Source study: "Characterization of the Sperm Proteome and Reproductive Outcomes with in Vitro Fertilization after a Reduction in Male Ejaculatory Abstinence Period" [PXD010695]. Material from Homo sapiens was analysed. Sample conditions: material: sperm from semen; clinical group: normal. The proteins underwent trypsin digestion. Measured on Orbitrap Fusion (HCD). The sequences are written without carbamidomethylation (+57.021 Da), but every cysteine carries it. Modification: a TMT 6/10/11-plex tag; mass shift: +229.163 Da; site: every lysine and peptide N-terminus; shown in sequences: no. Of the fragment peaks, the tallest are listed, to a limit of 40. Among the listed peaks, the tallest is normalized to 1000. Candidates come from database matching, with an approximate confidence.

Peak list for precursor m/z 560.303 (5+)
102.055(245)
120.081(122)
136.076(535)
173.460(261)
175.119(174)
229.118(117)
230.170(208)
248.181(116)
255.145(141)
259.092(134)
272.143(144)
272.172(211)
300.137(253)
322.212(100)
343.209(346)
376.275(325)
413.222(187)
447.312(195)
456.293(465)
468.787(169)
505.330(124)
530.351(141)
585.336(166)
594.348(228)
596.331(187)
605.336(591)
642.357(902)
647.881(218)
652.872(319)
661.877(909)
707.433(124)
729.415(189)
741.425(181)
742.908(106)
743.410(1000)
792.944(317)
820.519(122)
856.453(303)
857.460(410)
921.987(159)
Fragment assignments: 175.119: y1, 272.172: y2, 343.209: y3, 456.293: y4, 585.336: y5, 642.357: y6, 741.425: y7, 856.453: y8, 468.787: b4(2+), 605.336: b7(2+), 661.877: b8(2+), 743.410: b9(2+), 792.944: b10(2+), 857.460: b11(2+), 921.987: b12(2+), 255.145: y2-NH3, 596.331: b7-H2O(2+), 652.872: b8-H2O(2+), 229.118: int. VE, 259.092: int. EE, 102.055: immonium E, 136.076: immonium Y, 230.170: tag ion
Interpretation: KHPDADSLYVEEVDVGEIAPR
Certainty: 0.99
Molecular formula: C118[13C]8H199N29[15N]2O40
Calculated monoisotopic mass: 2796.4700 Da
Intensity explained: 73%
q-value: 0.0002
Residues whose order the peaks leave open: K1-D4, A5-S7